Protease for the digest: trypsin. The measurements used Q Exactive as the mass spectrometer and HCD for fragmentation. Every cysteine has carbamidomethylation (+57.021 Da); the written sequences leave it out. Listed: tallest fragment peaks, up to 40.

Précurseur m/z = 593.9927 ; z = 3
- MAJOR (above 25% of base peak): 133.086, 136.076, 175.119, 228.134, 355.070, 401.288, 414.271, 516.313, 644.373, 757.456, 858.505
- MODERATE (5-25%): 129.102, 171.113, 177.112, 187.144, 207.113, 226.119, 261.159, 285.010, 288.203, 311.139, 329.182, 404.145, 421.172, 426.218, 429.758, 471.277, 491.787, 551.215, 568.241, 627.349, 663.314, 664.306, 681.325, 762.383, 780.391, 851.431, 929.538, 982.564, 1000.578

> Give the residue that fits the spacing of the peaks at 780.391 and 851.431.
Observed 71.040, residue mass 71.037, matched to alanine (A).

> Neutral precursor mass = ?
Taking the proton mass 1.00728 off the m/z and then multiplying by 3 gives 1778.956 Da.

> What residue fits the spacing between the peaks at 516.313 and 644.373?
The residue mass of glutamine (Q) is 128.059, which matches the gap of 128.060.

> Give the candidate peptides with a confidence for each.
QEYFLVAATLQDIIR
Est. probability: 99%

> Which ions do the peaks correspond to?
{"175.119": "y1", "288.203": "y2", "401.288": "y3", "516.313": "y4", "644.373": "y5", "757.456": "y6", "858.505": "y7", "429.758": "y7^2+", "929.538": "y8", "1000.578": "y9", "421.172": "b3", "568.241": "b4", "681.325": "b5", "780.391": "b6", "851.431": "b7", "627.349": "y5-NH3", "982.564": "y9-H2O", "491.787": "y9-H2O^2+", "404.145": "b3-NH3", "551.215": "b4-NH3", "663.314": "b5-H2O", "762.383": "b6-H2O", "171.113": "internal VA", "261.159": "internal FL", "311.139": "internal YF", "136.076": "imm. Y"}

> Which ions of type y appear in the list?
y1, y2, y3, y4, y5, y6, y7, y8 and y9.

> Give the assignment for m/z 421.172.
Peak m/z 421.172 -> b3: the first 3 residues (QEY), charge 1+.

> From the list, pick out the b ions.
b3, b4, b5, b6 and b7.

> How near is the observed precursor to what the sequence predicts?
We calculate m/z 593.9928, so the error is -0.2 ppm.